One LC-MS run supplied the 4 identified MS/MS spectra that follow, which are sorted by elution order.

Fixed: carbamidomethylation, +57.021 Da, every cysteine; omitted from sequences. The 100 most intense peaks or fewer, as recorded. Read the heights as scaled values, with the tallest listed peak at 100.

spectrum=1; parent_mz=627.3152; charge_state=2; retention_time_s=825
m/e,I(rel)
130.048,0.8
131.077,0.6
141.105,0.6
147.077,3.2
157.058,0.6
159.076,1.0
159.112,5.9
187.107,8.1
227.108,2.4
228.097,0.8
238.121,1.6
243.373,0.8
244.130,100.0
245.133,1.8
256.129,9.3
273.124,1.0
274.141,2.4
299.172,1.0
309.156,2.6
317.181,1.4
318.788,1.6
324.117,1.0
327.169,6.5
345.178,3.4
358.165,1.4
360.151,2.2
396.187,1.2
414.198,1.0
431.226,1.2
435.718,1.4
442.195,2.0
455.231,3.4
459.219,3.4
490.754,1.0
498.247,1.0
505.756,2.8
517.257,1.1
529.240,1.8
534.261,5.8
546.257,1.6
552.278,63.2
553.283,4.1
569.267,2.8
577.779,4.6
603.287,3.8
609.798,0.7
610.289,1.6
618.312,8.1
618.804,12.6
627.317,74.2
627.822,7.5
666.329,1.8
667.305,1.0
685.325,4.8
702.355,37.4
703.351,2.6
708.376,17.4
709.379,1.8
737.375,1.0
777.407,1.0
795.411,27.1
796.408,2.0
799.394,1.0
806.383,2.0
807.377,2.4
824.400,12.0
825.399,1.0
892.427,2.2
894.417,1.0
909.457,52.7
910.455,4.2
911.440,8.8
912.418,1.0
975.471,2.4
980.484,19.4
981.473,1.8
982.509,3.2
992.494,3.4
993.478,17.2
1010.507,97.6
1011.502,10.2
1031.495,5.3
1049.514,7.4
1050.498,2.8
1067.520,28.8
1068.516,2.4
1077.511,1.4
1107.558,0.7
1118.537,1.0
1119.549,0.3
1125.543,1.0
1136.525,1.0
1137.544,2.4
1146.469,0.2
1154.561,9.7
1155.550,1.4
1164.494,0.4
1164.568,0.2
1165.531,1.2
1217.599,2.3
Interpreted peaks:
147.077,y1
244.130,y2
358.165,y3
455.231,y4
552.278,y5
708.376,y6
795.411,y7
909.457,y8
980.484,y9
490.754,y9++
1067.520,y10
534.261,y10++
1154.561,y11
577.779,y11++
187.107,b2
274.141,b3
345.178,b4
459.219,b5
546.257,b6
702.355,b7
799.394,b8
1010.507,b10
505.756,b10++
1107.558,b11
130.048,y1-NH3
227.108,y2-NH3
777.407,y7-H2O
892.427,y8-NH3
1049.514,y10-H2O
1050.498,y10-NH3
1136.525,y11-H2O
1137.544,y11-NH3
569.267,y11-NH3++
256.129,b3-H2O
327.169,b4-H2O
442.195,b5-NH3
685.325,b7-NH3
992.494,b10-H2O
993.478,b10-NH3
159.112,a2
317.181,a4
431.226,a5
982.509,a10
618.312,precursor-H2O++
618.804,precursor-NH3++
627.317,precursor++
159.076,int. SA
309.156,int. PPN
360.151,int. SSAN
245.133,y2 isotope
553.283,y5 isotope
627.822,precursor++ isotope
709.379,y6 isotope
796.408,y7 isotope
910.455,y8 isotope
1011.502,b10 isotope
1068.516,y10 isotope
First choice: VSSANSRPPNPQ
Match confidence: confident

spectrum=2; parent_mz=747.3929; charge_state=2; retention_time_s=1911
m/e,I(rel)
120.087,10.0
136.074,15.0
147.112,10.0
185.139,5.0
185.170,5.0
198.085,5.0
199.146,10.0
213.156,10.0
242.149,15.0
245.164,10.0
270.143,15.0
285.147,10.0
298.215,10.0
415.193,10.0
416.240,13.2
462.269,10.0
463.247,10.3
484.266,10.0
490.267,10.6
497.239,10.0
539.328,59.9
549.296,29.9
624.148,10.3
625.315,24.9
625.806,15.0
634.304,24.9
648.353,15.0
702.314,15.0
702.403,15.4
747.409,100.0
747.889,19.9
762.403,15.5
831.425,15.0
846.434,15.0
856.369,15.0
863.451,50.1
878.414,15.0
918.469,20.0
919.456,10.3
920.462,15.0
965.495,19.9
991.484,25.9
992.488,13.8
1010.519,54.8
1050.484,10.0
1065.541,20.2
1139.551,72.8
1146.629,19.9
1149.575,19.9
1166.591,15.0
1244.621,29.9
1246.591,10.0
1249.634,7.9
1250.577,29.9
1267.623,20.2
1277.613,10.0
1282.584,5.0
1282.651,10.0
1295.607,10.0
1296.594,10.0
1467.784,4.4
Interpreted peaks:
147.112,y1
549.296,y5
648.353,y6
762.403,y7
863.451,y8
1010.519,y9
1139.551,y10
1267.623,y11
634.304,y11++
846.434,b7
497.239,y9-NH3++
1250.577,y11-NH3
625.315,y11-H2O++
625.806,y11-NH3++
First choice: LLQEFTNVSSIDK
Match confidence: confident

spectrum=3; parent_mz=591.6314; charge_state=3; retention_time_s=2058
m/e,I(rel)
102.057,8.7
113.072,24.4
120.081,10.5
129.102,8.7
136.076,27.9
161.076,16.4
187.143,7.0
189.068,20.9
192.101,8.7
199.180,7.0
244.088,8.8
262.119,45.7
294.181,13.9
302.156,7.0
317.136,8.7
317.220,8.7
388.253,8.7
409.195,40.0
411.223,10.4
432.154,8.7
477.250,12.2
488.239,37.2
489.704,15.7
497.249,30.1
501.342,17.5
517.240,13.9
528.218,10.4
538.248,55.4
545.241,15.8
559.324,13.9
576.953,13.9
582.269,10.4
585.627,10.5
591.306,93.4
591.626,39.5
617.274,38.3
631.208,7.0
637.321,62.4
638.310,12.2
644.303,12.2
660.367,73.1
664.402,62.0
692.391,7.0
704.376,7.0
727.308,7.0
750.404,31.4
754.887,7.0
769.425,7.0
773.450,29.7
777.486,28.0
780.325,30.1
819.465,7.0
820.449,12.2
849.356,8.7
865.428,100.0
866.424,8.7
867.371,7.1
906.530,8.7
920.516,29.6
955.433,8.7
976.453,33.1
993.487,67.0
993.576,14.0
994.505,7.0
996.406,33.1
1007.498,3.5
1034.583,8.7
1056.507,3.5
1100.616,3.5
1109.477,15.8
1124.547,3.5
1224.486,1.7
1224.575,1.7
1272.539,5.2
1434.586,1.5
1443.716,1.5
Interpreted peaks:
317.220,y3
388.253,y4
501.342,y5
664.402,y6
777.486,y7
906.530,y8
993.576,y9
617.274,b5
780.325,b6
867.371,b7
996.406,b8
1109.477,b9
1272.539,b10
129.102,y1-H2O
849.356,b7-H2O
489.704,b8-H2O++
585.627,precursor-H2O+++
136.076,imm(Y)
First choice: RAEMEYSELYLAGLK
Match confidence: confident

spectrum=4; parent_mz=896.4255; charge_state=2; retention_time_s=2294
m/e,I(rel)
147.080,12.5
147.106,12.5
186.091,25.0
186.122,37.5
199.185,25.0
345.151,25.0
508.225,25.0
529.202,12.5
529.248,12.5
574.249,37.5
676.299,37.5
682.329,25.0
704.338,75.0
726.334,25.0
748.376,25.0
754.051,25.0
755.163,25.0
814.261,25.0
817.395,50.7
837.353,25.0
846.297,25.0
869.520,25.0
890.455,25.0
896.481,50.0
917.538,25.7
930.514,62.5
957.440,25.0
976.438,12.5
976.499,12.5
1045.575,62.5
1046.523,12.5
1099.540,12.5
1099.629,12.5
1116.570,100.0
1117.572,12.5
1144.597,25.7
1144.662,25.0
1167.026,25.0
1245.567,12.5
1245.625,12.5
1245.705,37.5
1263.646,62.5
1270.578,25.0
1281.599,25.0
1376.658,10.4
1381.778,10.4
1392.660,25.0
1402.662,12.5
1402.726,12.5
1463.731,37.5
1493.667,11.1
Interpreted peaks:
704.338,y7
930.514,y9
1116.570,y11
1263.646,y12
1463.731,y14
676.299,b6
1099.540,y11-NH3
1245.625,y12-H2O
957.440,b9-H2O
186.122,a2
1117.572,y11 isotope
First choice: NVDAEFADLIDASNAAR
Match confidence: fairly confident

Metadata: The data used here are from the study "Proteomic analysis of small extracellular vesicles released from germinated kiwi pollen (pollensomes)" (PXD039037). Sample organism: Actinidia chinensis. EVs pelleted by ultracentrifugation (100000 g) from germination medium, lysed in RIPA, S-trap trypsin digestion, RP-HPLC (C18 microflow) on TripleTOF 6600+, data-dependent acquisition (Top 30). The sample: material: extracellular vesicles from pollen; treatment: germinated pollen; medium: germination medium (10% sucrose, boric acid, calcium nitrate). The protein sample was treated with trypsin for digestion. The experiment used TripleTOF 6600 as its mass spectrometer.